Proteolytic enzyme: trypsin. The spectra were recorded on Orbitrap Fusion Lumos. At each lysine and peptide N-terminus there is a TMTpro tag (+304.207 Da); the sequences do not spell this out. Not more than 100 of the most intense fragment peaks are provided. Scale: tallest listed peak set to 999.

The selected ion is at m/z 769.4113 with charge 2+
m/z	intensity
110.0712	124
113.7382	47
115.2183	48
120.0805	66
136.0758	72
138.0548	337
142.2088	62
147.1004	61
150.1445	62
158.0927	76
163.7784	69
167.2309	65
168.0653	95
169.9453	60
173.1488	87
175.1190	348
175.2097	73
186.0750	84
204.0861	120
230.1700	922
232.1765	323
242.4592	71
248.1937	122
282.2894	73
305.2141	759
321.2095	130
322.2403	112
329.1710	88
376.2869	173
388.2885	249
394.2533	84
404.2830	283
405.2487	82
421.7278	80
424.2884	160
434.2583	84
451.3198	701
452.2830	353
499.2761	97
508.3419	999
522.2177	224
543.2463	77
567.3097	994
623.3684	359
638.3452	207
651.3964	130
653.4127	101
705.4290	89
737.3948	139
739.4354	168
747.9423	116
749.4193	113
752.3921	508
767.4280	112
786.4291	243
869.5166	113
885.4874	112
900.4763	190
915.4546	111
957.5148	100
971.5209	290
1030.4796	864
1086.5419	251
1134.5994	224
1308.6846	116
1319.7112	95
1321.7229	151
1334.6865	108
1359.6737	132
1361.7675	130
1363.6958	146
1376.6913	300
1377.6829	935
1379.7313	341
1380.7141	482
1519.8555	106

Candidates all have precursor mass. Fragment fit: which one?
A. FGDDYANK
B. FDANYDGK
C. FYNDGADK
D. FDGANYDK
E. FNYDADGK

The peptide is FDANYDGK (B).

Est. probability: 0.99
Ions assigned: 451.32 = y1 | 508.34 = y2 | 623.37 = y3 | 786.43 = y4 | 900.48 = y5 | 971.52 = y6 | 1086.54 = y7 | 452.28 = b1 | 567.31 = b2 | 638.35 = b3 | 752.39 = b4 | 915.45 = b5 | 1030.48 = b6 | 424.29 = a1 | 120.08 = imm F | 136.08 = imm Y | 305.21 = cleaved tag